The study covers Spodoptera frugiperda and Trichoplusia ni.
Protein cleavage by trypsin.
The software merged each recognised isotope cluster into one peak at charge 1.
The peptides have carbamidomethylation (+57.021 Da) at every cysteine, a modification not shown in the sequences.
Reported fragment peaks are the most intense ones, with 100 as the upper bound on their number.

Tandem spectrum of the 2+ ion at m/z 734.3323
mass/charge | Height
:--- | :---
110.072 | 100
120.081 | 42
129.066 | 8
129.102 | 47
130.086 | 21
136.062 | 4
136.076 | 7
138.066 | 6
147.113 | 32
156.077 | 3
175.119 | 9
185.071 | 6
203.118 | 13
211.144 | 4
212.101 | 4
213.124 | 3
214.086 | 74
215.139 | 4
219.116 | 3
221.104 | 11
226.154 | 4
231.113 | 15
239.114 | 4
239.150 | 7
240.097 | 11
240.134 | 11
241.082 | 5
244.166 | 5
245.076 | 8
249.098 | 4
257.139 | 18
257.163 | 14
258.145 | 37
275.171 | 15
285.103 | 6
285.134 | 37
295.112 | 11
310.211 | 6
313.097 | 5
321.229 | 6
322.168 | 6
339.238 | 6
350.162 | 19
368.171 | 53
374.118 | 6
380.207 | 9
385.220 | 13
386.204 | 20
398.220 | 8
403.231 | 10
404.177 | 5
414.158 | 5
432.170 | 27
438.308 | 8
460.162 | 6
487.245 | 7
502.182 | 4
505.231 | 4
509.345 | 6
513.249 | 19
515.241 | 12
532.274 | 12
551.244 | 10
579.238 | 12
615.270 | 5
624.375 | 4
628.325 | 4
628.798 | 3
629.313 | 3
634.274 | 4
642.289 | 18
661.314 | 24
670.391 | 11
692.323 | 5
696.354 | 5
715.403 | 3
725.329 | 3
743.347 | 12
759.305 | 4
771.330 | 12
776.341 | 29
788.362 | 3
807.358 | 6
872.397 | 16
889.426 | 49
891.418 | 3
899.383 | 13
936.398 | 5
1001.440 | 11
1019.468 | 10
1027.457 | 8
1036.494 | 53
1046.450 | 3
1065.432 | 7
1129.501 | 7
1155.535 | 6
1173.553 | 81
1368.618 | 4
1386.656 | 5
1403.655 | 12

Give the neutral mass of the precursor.
Evaluating 2 × (m/z − 1.00728) gives 1466.650 Da.

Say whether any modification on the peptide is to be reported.
Yes, it has oxidation on M2.

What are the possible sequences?
FM[Oxidation]HFLDEEQQK (near certain)

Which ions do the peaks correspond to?
imm H	110.07
y9	1173.55
y8	1036.49
b3-CH4SO	368.17
y7	889.43
y1-H2O	129.10
imm F	120.08
int HF	285.13
y2-NH3	258.15
y1	147.11
y6	776.34
b3	432.17
y5	661.31
y1-NH3	130.09
y3-NH3	386.20
int HFLD	513.25
int HF-CO	257.14
y7-NH3	872.40
b2-CH4SO	231.11
y2	275.17
y2-H2O	257.16
y3-H2O	385.22
y4-NH3	515.24
b6-CH4SO	743.35
b4	579.24
y4	532.27
b2	295.11
b8-CH4SO	1001.44
y8-NH3	1019.47
a4	551.24
y3	403.23
int DE	245.08
int HFL	398.22
b9-CH4SO	1129.50
b8	1065.43
int M[Oxidation]H	285.10
int DEE	374.12
y9-H2O	1155.54
b7	936.40
b5	692.32
b6++	404.18
b3-H2O	414.16
b5-CH4SO	628.33
int DEEQ	502.18
int FLDE	505.23
prec-H2O++	725.33

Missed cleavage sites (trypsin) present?
It has none.

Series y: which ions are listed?
y1, y2, y3, y4, y5, y6, y7, y8 and y9.

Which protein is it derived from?
NADH dehydrogenase [ubiquinone] 1 beta subcomplex subunit 5, mitochondrial (SFRICE_008072, A0A2H1WWU1, Spodoptera frugiperda), residues 127 to 137; the same sequence is also encoded elsewhere (other genes: 1).

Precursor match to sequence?
The calculated m/z comes out at 734.3323, for an error of 0.0 ppm.